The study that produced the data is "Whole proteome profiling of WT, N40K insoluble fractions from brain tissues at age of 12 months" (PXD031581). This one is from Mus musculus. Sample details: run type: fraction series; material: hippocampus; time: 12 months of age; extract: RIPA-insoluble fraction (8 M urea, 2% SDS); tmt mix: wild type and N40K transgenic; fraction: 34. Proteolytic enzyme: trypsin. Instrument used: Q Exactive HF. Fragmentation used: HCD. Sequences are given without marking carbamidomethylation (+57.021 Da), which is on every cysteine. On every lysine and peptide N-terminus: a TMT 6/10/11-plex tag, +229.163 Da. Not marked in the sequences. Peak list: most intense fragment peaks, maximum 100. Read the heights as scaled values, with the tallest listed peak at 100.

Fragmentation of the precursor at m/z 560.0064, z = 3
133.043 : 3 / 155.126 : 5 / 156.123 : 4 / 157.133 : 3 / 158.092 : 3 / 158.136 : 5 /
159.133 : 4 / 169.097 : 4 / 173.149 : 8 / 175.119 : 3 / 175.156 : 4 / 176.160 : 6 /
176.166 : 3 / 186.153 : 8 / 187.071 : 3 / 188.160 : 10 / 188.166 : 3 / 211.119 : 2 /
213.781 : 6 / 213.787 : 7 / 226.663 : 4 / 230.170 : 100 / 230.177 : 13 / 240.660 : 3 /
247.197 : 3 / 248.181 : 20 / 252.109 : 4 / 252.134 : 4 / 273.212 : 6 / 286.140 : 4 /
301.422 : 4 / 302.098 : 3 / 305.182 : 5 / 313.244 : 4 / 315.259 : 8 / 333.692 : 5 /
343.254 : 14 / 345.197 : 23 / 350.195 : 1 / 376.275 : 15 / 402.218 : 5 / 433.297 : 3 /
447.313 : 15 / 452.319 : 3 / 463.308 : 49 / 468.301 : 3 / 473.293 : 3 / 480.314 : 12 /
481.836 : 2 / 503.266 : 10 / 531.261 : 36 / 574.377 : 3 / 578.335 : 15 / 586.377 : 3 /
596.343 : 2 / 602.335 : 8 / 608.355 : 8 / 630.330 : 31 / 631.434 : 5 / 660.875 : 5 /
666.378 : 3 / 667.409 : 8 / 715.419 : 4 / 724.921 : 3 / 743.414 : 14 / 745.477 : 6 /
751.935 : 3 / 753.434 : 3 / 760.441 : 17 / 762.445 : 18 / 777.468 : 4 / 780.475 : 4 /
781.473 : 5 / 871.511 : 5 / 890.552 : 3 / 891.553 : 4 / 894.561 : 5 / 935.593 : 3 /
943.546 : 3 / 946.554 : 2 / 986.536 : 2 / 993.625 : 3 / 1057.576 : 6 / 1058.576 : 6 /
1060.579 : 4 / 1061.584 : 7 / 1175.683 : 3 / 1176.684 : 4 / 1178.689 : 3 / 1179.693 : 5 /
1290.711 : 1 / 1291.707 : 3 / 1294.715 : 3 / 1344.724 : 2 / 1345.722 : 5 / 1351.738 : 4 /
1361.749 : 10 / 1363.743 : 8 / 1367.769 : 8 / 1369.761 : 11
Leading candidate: DGEVIKDSK
How sure: confident, 99%
Lower-ranked matches: none in contention
Molecular formula: C65[13C]12H131N14[15N]3O23
Theoretical neutral mass: 1676.9917 Da
Mass error: +3.4 ppm
Share of listed intensity explained: 44%
Protein: Glial fibrillary acidic protein (Gfap, P03995)
Organism: Mus musculus
Labelled peaks: 230.17 is tag ion, 286.14 is internal-GEV, 345.20 is b1, 376.28 is y1, 402.22 is b2, 463.31 is y2, 468.30 is y4(2+), 503.27 is a3, 531.26 is b3, 574.38 is y6(2+), 578.34 is y3, 586.38 is internal-IKD, 602.34 is a4, 608.36 is b7(2+), 630.33 is b4, 667.41 is y8(2+), 715.42 is a5, 743.41 is b5, 935.59 is y4